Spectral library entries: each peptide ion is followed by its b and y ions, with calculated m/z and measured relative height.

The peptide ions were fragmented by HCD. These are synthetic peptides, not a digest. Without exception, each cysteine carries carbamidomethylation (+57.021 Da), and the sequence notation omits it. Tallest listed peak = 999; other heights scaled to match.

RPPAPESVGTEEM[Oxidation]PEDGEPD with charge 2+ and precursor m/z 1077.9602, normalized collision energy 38
134.045(40) (y1)
231.098(999) (y2)
254.161(80) (b2)
417.162(10) (y4)
422.251(110) (b4)
496.762(20) (b10²⁺)
625.804(20) (b12²⁺)
648.346(90) (b6)
735.378(50) (b7)
758.284(30) (y7)
834.447(90) (b8)
891.468(60) (b9)
992.516(70) (b10)
1121.559(140) (b11)
1250.601(400) (b12)
1397.637(100) (b13)

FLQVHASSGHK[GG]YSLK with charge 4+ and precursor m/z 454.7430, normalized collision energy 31
147.113(380) (y1)
260.197(90) (y2)
261.160(170) (b2)
313.176(60) (b5²⁺)
347.229(130) (y3)
376.719(30) (y5²⁺)
389.218(70) (b3)
436.227(30) (b11³⁺)
443.562(250) (y11³⁺)
445.248(190) (y6²⁺)
473.759(50) (y7²⁺)
476.585(170) (y12³⁺)
510.292(330) (y4)
517.275(110) (y8²⁺)
519.271(240) (y13³⁺)
556.965(999) (y14³⁺)
560.791(240) (y9²⁺)
596.309(639) (y10²⁺)
664.839(989) (y11²⁺)
714.373(579) (y12²⁺)
752.430(290) (y5)
778.402(110) (y13²⁺)
889.489(50) (y6)
946.510(60) (y7)
1033.542(50) (y8)
1120.575(110) (y9)
1191.612(110) (y10)

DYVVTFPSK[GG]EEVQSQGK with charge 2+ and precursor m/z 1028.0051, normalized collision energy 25
204.134(30) (y2)
279.098(140) (b2)
332.193(20) (y3)
378.166(330) (b3)
419.225(70) (y4)
477.234(140) (b4)
547.283(70) (y5)
578.282(150) (b5)
646.352(40) (y6)
665.833(270) (y11²⁺)
725.350(50) (b6)
739.368(210) (y12²⁺)
775.394(40) (y7)
789.892(140) (y13²⁺)
839.426(210) (y14²⁺)
888.960(70) (y15²⁺)
904.437(50) (y8)
970.492(30) (y16²⁺)
1146.575(30) (y9)
1233.607(50) (y10)
1330.660(999) (y11)
1477.728(210) (y12)
1508.727(20) (b12)
1578.776(200) (y13)
1636.785(10) (b13)
1677.844(50) (y14)

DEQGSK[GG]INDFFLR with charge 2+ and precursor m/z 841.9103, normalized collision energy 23
175.119(260) (y1)
245.077(160) (b2)
288.203(180) (y2)
373.135(260) (b3)
430.157(200) (b4)
435.271(290) (y3)
517.189(150) (b5)
582.340(380) (y4)
583.819(30) (y8²⁺)
627.336(80) (y9²⁺)
655.846(320) (y10²⁺)
697.367(230) (y5)
719.875(839) (y11²⁺)
759.327(260) (b6)
784.397(410) (y12²⁺)
811.410(999) (y6)
872.411(480) (b7)
924.494(789) (y7)
986.454(110) (b8)
1101.481(220) (b9)
1166.632(310) (y8)
1248.549(120) (b10)
1253.664(230) (y9)
1310.685(579) (y10)
1395.618(80) (b11)
1438.744(30) (y11)
1508.702(130) (b12)

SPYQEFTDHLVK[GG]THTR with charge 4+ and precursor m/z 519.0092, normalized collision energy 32
175.119(160) (y1)
185.092(400) (b2)
207.116(90) (y3²⁺)
257.640(50) (y4²⁺)
276.167(190) (y2)
348.155(40) (b3)
369.212(220) (y8³⁺)
378.709(140) (y5²⁺)
407.555(50) (y9³⁺)
413.226(190) (y3)
428.243(210) (y6²⁺)
441.237(90) (y10³⁺)
476.214(60) (b4)
484.785(270) (y7²⁺)
490.260(180) (y11³⁺)
514.273(500) (y4)
533.274(100) (y12³⁺)
553.233(50) (b9²⁺)
553.315(410) (y8²⁺)
575.960(70) (y13³⁺)
605.257(80) (b5)
610.828(240) (y9²⁺)
661.352(380) (y10²⁺)
662.666(60) (y15³⁺)
734.886(609) (y11²⁺)
756.411(470) (y5)
799.408(999) (y12²⁺)
863.437(160) (y13²⁺)
944.969(80) (y14²⁺)
968.564(200) (y7)
1220.649(50) (y9)

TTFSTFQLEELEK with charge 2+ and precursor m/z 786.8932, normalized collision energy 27
147.113(160) (y1)
203.103(649) (b2)
276.155(130) (y2)
350.171(110) (b3)
389.239(170) (y3)
437.203(120) (b4)
444.737(20) (y7²⁺)
518.282(320) (y4)
538.251(30) (b5)
568.795(60) (y9²⁺)
612.311(30) (y10²⁺)
647.325(380) (y5)
685.319(30) (b6)
685.846(320) (y11²⁺)
736.369(30) (y12²⁺)
760.409(500) (y6)
813.378(30) (b7)
888.467(559) (y7)
926.462(30) (b8)
1035.536(839) (y8)
1055.504(20) (b9)
1136.583(639) (y9)
1184.547(20) (b10)
1223.615(999) (y10)
1370.684(659) (y11)
1471.731(20) (y12)

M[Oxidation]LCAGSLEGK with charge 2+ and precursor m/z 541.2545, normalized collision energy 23
147.113(20) (y1)
204.134(220) (y2)
261.127(350) (b2)
333.177(80) (y3)
411.195(90) (y8²⁺)
421.157(260) (b3)
446.261(50) (y4)
492.194(100) (b4)
590.314(310) (y6)
636.248(20) (b6)
661.352(400) (y7)
749.332(40) (b7)
821.382(999) (y8)
878.375(90) (b8)
934.466(70) (y9)

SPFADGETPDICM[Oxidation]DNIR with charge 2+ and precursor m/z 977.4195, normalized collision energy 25
175.119(50) (y1)
185.092(80) (b2)
288.203(20) (y2)
332.160(170) (b3)
402.246(70) (y3)
403.198(170) (b4)
517.273(30) (y4)
518.225(280) (b5)
575.246(90) (b6)
625.779(30) (y10²⁺)
664.308(50) (y5)
704.289(290) (b7)
776.324(10) (y13²⁺)
805.336(450) (b8)
811.843(60) (y14²⁺)
824.339(240) (y6)
885.377(80) (y15²⁺)
902.389(10) (b9)
933.904(90) (y16²⁺)
937.423(110) (y7)
1017.416(50) (b10)
1052.450(40) (y8)
1130.500(90) (b11)
1149.503(999) (y9)
1250.550(380) (y10)
1290.531(20) (b12)
1379.593(70) (y11)
1436.615(220) (y12)
1551.641(190) (y13)
1622.678(90) (y14)
1769.747(40) (y15)
1779.720(20) (b16)

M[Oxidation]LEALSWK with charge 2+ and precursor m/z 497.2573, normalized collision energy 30
147.113(250) (y1)
261.127(300) (b2)
333.192(230) (y2)
390.169(230) (b3)
420.224(410) (y3)
461.206(80) (b4)
533.308(170) (y4)
604.345(490) (y5)
733.388(999) (y6)
846.472(270) (y7)

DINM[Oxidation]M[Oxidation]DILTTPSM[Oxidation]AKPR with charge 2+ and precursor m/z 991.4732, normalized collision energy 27
272.172(500) (y2)
343.161(166) (b3)
490.197(166) (b4)
637.232(166) (b5)
752.259(250) (b6)
802.424(999) (y7)
820.396(250) (y14²⁺)
865.343(250) (b7)
877.418(583) (y15²⁺)
903.472(583) (y8)
933.960(250) (y16²⁺)
978.427(250) (b8)
1004.519(916) (y9)
1117.603(999) (y10)
1230.688(333) (y11)
1345.714(250) (y12)
1492.750(83) (y13)